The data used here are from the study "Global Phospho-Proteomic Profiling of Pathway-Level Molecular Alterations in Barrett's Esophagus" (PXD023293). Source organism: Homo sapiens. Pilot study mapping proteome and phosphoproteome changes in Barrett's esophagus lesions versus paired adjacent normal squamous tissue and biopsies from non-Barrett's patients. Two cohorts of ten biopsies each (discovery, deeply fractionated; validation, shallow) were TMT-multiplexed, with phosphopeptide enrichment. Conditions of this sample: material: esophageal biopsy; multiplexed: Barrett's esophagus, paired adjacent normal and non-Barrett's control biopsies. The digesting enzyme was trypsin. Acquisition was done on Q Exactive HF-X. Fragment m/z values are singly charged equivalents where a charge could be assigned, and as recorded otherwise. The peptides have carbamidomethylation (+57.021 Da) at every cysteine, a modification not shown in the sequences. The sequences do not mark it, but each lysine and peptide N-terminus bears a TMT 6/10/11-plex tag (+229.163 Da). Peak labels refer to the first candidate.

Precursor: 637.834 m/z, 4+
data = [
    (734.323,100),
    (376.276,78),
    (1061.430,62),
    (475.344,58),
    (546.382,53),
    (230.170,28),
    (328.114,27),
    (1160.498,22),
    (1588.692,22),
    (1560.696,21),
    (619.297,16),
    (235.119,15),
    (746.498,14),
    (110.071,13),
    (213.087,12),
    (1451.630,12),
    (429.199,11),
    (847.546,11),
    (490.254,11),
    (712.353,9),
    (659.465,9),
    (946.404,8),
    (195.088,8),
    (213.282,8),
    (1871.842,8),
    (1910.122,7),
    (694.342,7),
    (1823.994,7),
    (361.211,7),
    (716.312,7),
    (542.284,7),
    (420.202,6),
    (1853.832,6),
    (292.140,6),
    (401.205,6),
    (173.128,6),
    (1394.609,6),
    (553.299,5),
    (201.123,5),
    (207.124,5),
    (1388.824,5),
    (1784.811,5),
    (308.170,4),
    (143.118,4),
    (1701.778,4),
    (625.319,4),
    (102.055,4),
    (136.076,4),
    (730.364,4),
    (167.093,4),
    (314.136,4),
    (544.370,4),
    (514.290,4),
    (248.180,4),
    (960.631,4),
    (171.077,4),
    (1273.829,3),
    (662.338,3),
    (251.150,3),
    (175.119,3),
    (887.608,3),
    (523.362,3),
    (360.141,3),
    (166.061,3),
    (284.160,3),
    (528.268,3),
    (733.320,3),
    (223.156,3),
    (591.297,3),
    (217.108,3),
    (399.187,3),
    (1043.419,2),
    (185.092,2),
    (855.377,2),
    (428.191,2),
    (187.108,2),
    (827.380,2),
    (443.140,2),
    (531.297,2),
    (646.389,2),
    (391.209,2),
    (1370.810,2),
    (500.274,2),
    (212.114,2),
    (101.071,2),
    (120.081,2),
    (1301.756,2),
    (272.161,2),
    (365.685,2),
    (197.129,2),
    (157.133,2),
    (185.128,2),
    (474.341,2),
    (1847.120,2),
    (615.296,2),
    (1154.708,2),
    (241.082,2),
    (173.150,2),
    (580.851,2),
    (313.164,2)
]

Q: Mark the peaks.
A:
376.276: y1 +K
475.344: y2 +V
546.382: y3 +A
659.465: y4 +L
746.498: y5 +S
847.546: y6 +T
960.631: y7 +I
1154.708: y9 +GH
646.389: y10^2+ +H
1388.824: y11 +P
361.211: b1 +M
490.254: b2 +E
619.297: b3 +E
734.323: b4 +D
946.404: b6 +PD
1061.430: b7 +D
1160.498: b8 +V
1394.609: b10 +PH
1451.630: b11 +G
1588.692: b12 +H
1701.778: b13 +I
1370.810: y11-H2O
716.312: b4-H2O
1043.419: b7-H2O
1784.811: b14-H2O
1871.842: b15-H2O
591.297: a3
1560.696: a12
157.133: int(LA-CO)
167.093: int(HG-CO)
173.128: int(SL-CO)
185.092: int(DP-CO)
185.128: int(LA)
195.088: int(HG)
197.129: int(VP)
201.123: int(SL)
207.124: int(PH-CO)
213.087: int(DP)
223.156: int(HI-CO)
235.119: int(PH)
251.150: int(HI)
272.161: int(SLA)
292.140: int(PHG)
308.170: int(GHI)
328.114: int(DPD)
391.209: int(VPHG)
429.199: int(PHGH)
443.140: int(DPDD)
542.284: int(PHGHI)
102.055: E immonium
110.071: H immonium
230.170: whole tag

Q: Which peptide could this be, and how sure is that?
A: MEEDPDDVPHGHITSLAVK
P(correct): 0.99

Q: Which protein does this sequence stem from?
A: N-alpha-acetyltransferase 10 (NAA10, P41227), residues 60 to 78.